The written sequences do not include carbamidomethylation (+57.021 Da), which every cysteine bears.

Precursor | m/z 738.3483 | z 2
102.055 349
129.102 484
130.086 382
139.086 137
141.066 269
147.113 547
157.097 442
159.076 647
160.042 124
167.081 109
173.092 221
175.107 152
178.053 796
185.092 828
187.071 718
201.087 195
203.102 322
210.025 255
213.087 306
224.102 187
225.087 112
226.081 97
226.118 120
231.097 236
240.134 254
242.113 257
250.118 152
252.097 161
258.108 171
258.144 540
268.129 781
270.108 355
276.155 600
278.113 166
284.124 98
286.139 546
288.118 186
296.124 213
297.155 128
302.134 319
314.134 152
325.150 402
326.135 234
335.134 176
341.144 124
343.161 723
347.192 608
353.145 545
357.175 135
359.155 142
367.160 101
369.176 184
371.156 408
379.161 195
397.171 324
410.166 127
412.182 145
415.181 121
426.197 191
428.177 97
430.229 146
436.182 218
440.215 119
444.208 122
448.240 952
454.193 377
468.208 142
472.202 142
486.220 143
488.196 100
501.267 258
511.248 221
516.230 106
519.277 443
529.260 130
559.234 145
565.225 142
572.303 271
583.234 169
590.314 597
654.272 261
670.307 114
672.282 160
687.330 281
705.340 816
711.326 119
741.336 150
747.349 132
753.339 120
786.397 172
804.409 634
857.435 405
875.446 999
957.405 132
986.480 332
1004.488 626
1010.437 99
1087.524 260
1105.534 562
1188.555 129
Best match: GETT(-h2o)TEAVDAATAEK
Probability correct: 65%
Next best: GET(-h2o)TTEAVDAATAEK [15%]; GETTT(-h2o)EAVDAATAEK [10%]
Same sequence; the site is what is uncertain.
Protein's organism: Streptococcus sp.
Precursor neutral mass: 1474.682 Da
Explained peaks (best match): imm. E (102.055); y(1)-18 (129.102); y(1)-17 (130.086); y(1) (147.113); internal TT(-h2o)-28 (157.097); a(2) (159.076); internal TT(-h2o)-18 (167.081); internal AT (173.092); internal TT(-h2o) (185.092); b(2) (187.071); internal EA (201.087); internal ET-28 (203.102); internal ET-18 (213.087); internal ET (231.097); internal DAA (258.108); y(2)-18 (258.144); internal TT(-h2o)T-18 (268.129); b(3)-18 (270.108); y(2) (276.155); internal TEA-18 (284.124); internal TT(-h2o)T (286.139); b(3) (288.118); internal ETT(-h2o)-18 (296.124); internal TEA (302.134); internal ETT(-h2o) (314.134); a(4) (343.161); y(3) (347.192); b(4)-18 (353.145); internal AVDA (357.175); internal DAAT (359.155); b(4) (371.156); internal ETT(-h2o)T (415.181); y(4)-18 (430.229); a(5) (444.208); y(4) (448.240); b(5)-18 (454.193); b(5) (472.202); y(5)-18 (501.267); y(5) (519.277); y(6)-18 (572.303); b(6)-18 (583.234); y(6) (590.314); b(7)-18 (654.272); b(7) (672.282); y(7)-18 (687.330); y(7) (705.340); b(8)-18 (753.339); y(8)-18 (786.397); y(8) (804.409); y(9)-18 (857.435); y(9) (875.446); y(10)-18 (986.480); y(10) (1004.488); b(11)-18 (1010.437); y(11)-18 (1087.524); y(11) (1105.534)

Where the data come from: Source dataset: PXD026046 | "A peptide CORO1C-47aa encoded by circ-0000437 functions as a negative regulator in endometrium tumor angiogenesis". Taxonomy: Homo sapiens. Conditions of this sample: strain: HEC-1-B; material: cells; treatment: IgG control immunoprecipitation. Enzyme used for proteolysis: trypsin. Note that the data were acquired on LTQ Orbitrap Elite with HCD fragmentation.